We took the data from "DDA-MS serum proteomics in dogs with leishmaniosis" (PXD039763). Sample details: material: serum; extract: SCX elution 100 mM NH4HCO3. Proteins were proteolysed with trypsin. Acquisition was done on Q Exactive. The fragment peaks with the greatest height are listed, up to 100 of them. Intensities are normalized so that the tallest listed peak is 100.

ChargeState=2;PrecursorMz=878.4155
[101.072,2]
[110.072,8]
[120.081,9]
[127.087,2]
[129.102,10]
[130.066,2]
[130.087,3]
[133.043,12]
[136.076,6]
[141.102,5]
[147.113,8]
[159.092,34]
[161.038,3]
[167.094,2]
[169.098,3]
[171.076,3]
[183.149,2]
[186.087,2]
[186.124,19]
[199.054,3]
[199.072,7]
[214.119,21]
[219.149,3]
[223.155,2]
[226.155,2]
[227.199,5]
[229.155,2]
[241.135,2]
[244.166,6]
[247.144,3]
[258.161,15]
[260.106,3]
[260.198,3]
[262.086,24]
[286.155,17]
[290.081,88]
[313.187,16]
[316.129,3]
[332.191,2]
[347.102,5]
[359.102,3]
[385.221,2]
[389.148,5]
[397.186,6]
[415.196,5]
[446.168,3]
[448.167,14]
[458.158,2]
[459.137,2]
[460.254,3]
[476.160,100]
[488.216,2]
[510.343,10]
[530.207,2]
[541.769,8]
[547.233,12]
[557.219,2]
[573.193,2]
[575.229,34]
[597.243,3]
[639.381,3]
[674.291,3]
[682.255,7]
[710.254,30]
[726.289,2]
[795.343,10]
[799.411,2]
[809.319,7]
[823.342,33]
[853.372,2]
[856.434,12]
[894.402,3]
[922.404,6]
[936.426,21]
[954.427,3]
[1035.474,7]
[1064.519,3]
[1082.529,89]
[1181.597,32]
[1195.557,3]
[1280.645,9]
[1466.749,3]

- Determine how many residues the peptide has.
  14 residues long.

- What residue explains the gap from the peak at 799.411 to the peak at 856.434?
  Peak-to-peak difference 57.023; matches glycine (G), residue mass 57.021.

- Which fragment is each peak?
  b3 = 476.16, y9 = 1082.53, b2 = 290.08, imm(W) = 159.09, b4 = 575.23, y10 = 1181.60, internal PEGC(cam)EH = 710.25, a2 = 262.09, internal WV = 286.16, internal WV-28 = 258.16, a3 = 448.17, y7 = 856.43, a4 = 547.23, a1 = 133.04, y4 = 510.34, y1-18 = 129.10, y1 = 147.11, imm(H) = 110.07, y9^2 = 541.77, internal EWV-18 = 397.19, internal EWV = 415.20, internal EGC(cam) = 347.10, b5 = 674.29, y9-18 = 1064.52, y12 = 1466.75, internal EW = 316.13, y1-17 = 130.09, y2 = 260.20, y5 = 639.38, internal PEGC(cam)E = 573.19, b4-18 = 557.22, y6 = 799.41, internal WVV = 385.22

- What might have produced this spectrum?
  #1 C(cam)EWVVPEGC(cam)EHILK (prob. 99%)